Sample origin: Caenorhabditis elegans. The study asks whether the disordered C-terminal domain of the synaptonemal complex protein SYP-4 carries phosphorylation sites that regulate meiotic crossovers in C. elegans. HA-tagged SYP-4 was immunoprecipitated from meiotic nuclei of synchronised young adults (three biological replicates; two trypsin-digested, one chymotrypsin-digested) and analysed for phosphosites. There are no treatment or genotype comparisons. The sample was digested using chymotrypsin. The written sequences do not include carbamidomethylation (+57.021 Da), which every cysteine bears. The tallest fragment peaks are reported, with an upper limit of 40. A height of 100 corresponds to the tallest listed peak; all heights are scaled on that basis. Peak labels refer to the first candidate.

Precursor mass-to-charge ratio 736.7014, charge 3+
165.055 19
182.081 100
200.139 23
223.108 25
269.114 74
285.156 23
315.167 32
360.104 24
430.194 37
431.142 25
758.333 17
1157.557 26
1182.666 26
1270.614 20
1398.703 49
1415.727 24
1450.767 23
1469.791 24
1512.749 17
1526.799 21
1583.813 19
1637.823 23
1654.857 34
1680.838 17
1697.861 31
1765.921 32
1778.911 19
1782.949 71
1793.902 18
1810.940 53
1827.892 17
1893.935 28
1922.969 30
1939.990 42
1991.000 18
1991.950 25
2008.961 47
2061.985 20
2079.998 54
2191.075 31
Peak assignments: 182.08 [y1] | 200.14 [b2] | 269.11 [y2] | 285.16 [internal NGL] | 315.17 [b3] | 360.10 [internal DDE] | 430.19 [b4] | 431.14 [internal ADDE] | 758.33 [b7] | 1157.56 [b10] | 1398.70 [b13] | 1450.77 [y13] | 1526.80 [b14] | 1680.84 [b16-NH3] | 1697.86 [b16] | 1778.91 [y16] | 1782.95 [a17] | 1793.90 [b17-NH3] | 1810.94 [b17] | 1893.94 [y17] | 1922.97 [b18-NH3] | 1939.99 [b18] | 1991.95 [y18-NH3] | 2008.96 [y18] | 2061.99 [y19-H2O] | 2080.00 [y19]
Proposed sequence: KADDEAQKDRIGAKNGLESY
Assignment confidence: 0.99
Lower-ranked matches: n/a
PTMs: none; Formula: C92H150N28O35; Calculated mass: 2207.0818 Da; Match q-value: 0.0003; Organism: Caenorhabditis elegans